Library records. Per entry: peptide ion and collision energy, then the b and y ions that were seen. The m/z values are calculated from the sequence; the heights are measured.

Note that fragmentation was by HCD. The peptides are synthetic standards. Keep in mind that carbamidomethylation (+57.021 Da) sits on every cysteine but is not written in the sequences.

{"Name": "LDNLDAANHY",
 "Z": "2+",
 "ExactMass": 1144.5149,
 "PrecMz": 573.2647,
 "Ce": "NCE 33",
 "data": [[182.081,0.080,"y1"],[229.118,0.620,"b2"],[319.140,0.730,"y2"],[343.161,0.740,"b3"],[433.183,0.340,"y3"],[456.245,0.040,"b4"],[504.220,0.290,"y4"],[571.272,0.020,"b5"],[575.257,0.570,"y5"],[690.284,1.000,"y6"],[713.346,0.060,"b7"],[803.368,0.250,"y7"],[917.411,0.300,"y8"],[1032.438,0.290,"y9"]]}

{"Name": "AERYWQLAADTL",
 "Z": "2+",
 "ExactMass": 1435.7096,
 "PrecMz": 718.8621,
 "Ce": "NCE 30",
 "data": [[132.102,0.150,"y1"],[201.087,0.040,"b2"],[233.150,0.850,"y2"],[348.177,0.120,"y3"],[357.188,0.140,"b3"],[417.698,0.270,"b6++"],[419.214,0.040,"y4"],[474.240,0.420,"b7++"],[490.251,0.070,"y5"],[509.759,0.340,"b8++"],[520.251,0.090,"b4"],[545.277,0.110,"b9++"],[602.791,0.030,"b10++"],[653.315,0.170,"b11++"],[706.331,0.310,"b5"],[834.389,0.850,"b6"],[947.473,0.840,"b7"],[1018.510,1.000,"b8"],[1089.548,0.800,"b9"],[1204.575,0.940,"b10"],[1305.622,0.100,"b11"]]}

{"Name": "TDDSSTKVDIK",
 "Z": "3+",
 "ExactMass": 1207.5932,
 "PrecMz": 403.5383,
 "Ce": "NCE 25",
 "data": [[147.113,0.230,"y1"],[217.082,0.220,"b2"],[260.197,1.000,"y2"],[332.109,0.050,"b3"],[352.221,0.020,"y6++"],[375.224,0.050,"y3"],[395.737,0.060,"y7++"],[419.141,0.010,"b4"],[439.253,0.210,"y8++"],[474.292,0.080,"y4"],[475.209,0.050,"b9++"],[496.767,0.540,"y9++"],[506.173,0.010,"b5"],[554.280,0.920,"y10++"],[602.387,0.050,"y5"],[703.435,0.060,"y6"],[735.316,0.020,"b7"],[790.467,0.070,"y7"],[877.499,0.030,"y8"],[949.411,0.030,"b9"]]}

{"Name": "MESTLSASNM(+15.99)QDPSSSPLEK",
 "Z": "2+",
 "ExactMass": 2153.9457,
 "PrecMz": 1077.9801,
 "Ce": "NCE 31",
 "data": [[147.113,0.050,"y1"],[261.090,0.220,"b2"],[276.155,0.100,"y2"],[348.122,0.070,"b3"],[449.170,0.070,"b4"],[486.292,0.490,"y4"],[573.324,0.180,"y5"],[660.356,0.100,"y6"],[747.388,0.060,"y7"],[844.441,1.000,"y8"],[959.468,0.150,"y9"],[1087.527,0.060,"y10"],[1234.562,0.080,"y11"],[1348.605,0.070,"y12"],[1435.637,0.190,"y13"],[1506.674,0.110,"y14"],[1593.706,0.160,"y15"]]}

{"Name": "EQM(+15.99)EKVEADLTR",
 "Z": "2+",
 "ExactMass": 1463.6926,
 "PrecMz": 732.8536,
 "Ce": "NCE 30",
 "data": [[175.119,0.250,"y1"],[258.108,0.300,"b2"],[276.167,0.067,"y2"],[389.251,0.733,"y3"],[405.144,0.050,"b3"],[466.264,0.133,"y8++"],[504.278,0.117,"y4"],[534.186,0.050,"b4"],[575.315,0.433,"y5"],[604.303,0.550,"y10++"],[668.332,0.250,"y11++"],[704.357,1.000,"y6"],[761.350,0.167,"b6"],[803.426,1.000,"y7"],[931.521,0.517,"y8"],[1060.563,0.417,"y9"],[1076.456,0.133,"b9"],[1207.599,0.167,"y10"]]}

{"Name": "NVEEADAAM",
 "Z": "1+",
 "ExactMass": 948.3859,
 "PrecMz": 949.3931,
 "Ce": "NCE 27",
 "data": [[214.119,1.000,"b2"],[221.095,0.040,"y2"],[343.161,0.800,"b3"],[472.204,0.880,"b4"],[478.197,0.080,"y5"],[607.239,0.080,"y6"],[658.268,0.770,"b6"],[729.305,0.780,"b7"],[736.282,0.060,"y7"],[800.342,0.470,"b8"]]}

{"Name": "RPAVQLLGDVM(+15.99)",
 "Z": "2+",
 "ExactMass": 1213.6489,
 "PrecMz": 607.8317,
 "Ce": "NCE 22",
 "data": [[166.053,1.000,"y1"],[254.161,0.030,"b2"],[265.122,0.370,"y2"],[325.198,0.020,"b3"],[333.208,0.010,"b6++"],[380.149,0.070,"y3"],[389.750,0.040,"b7++"],[424.267,0.110,"b4"],[437.170,0.340,"y4"],[475.775,0.310,"b9++"],[525.309,0.260,"b10++"],[550.254,0.160,"y5"],[552.325,0.110,"b5"],[663.338,0.070,"y6"],[665.409,0.190,"b6"],[778.493,0.460,"b7"],[791.397,0.060,"y7"],[835.515,0.100,"b8"],[950.542,0.440,"b9"],[1049.610,0.710,"b10"]]}

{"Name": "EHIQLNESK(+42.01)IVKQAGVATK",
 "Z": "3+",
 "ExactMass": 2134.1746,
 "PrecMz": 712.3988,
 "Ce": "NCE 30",
 "data": [[147.113,0.220,"y1"],[248.160,0.250,"y2"],[267.109,1.000,"b2"],[311.171,0.020,"b5++"],[319.198,0.190,"y3"],[380.193,0.450,"b3"],[401.743,0.050,"y8++"],[418.266,0.020,"y4"],[451.277,0.020,"y9++"],[475.287,0.100,"y5"],[507.819,0.020,"y10++"],[508.251,0.100,"b4"],[546.325,0.110,"y6"],[561.283,0.020,"b9++"],[621.336,0.100,"b5"],[636.388,0.070,"y12++"],[674.383,0.160,"y7"],[700.909,0.040,"y13++"],[735.378,0.020,"b6"],[757.930,0.270,"y14++"],[802.478,0.260,"y8"],[814.473,0.250,"y15++"],[864.421,0.050,"b7"],[878.502,0.280,"y16++"],[901.547,0.210,"y9"],[935.044,0.340,"y17++"],[951.453,0.110,"b8"],[1014.631,0.130,"y10"],[1121.559,0.060,"b9"],[1184.736,0.020,"y11"],[1234.643,0.020,"b10"],[1271.768,0.040,"y12"],[1333.711,0.020,"b11"]]}

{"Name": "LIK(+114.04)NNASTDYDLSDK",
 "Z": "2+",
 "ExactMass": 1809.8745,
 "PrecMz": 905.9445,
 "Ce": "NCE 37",
 "data": [[147.113,0.390,"y1"],[227.175,0.120,"b2"],[262.140,0.400,"y2"],[349.172,1.000,"y3"],[462.256,0.860,"y4"],[469.313,0.340,"b3"],[577.283,0.540,"y5"],[583.356,0.050,"b4"],[740.346,0.640,"y6"],[855.373,0.350,"y7"],[956.421,0.440,"y8"],[1043.453,0.630,"y9"],[1114.490,0.400,"y10"],[1228.533,0.280,"y11"],[1342.576,0.300,"y12"]]}

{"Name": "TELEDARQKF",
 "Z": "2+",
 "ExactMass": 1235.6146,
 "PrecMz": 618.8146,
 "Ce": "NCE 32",
 "data": [[166.086,0.110,"y1"],[231.098,1.000,"b2"],[294.181,0.070,"y2"],[344.182,0.100,"b3"],[422.240,0.030,"y3"],[447.227,0.040,"y7++"],[473.224,0.030,"b4"],[503.769,0.320,"y8++"],[536.275,0.040,"b9++"],[568.291,0.090,"y9++"],[578.341,0.080,"y4"],[649.378,0.350,"y5"],[764.405,0.450,"y6"],[815.389,0.050,"b7"],[893.448,0.570,"y7"],[943.448,0.050,"b8"],[1006.532,0.800,"y8"],[1071.543,0.050,"b9"],[1135.574,0.050,"y9"]]}

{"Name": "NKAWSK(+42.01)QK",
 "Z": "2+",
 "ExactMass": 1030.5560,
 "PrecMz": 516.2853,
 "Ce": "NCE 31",
 "data": [[147.113,0.100,"y1"],[243.145,0.210,"b2"],[275.171,0.060,"y2"],[314.182,0.220,"b3"],[445.277,0.070,"y3"],[459.264,0.180,"y7++"],[500.262,0.030,"b4"],[532.309,0.290,"y4"],[718.388,0.690,"y5"],[757.399,0.040,"b6"],[789.425,1.000,"y6"]]}

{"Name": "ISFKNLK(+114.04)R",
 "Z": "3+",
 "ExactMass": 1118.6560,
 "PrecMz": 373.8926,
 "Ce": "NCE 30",
 "data": [[175.119,0.180,"y1"],[201.123,0.080,"b2"],[386.743,0.480,"y5++"],[417.257,0.190,"y2"],[460.277,0.150,"y6++"],[476.287,0.030,"b4"],[503.793,0.500,"y7++"],[530.341,0.320,"y3"],[590.330,0.030,"b5"],[644.384,1.000,"y4"],[772.479,0.400,"y5"]]}